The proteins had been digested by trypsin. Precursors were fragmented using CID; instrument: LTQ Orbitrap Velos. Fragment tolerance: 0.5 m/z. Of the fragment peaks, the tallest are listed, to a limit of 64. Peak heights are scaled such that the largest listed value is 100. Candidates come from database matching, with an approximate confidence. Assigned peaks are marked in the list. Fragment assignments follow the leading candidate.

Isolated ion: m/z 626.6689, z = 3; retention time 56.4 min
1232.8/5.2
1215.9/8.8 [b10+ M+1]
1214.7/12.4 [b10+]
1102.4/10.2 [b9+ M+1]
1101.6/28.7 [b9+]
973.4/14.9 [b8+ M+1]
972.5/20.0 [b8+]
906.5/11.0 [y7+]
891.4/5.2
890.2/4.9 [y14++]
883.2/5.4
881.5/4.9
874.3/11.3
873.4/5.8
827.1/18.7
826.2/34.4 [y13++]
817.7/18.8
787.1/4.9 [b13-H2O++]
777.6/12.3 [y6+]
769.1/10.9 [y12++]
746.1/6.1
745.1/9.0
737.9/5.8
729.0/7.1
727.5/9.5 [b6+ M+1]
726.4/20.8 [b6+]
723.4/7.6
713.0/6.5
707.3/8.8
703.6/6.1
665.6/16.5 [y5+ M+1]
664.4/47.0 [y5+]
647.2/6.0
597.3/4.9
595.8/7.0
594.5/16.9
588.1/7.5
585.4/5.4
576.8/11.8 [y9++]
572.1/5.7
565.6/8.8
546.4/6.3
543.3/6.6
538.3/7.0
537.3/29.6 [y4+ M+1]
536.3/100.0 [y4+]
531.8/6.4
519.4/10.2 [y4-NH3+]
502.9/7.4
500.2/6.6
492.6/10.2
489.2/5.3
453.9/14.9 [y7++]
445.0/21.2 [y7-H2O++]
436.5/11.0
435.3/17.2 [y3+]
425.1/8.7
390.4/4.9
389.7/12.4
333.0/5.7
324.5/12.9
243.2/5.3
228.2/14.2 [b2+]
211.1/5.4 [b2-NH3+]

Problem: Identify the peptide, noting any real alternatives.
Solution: VQNIRDMDELKTFLR (confidence 0.99)

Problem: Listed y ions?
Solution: y3, y4, y5, y6, y7, y9, y12, y13 and y14.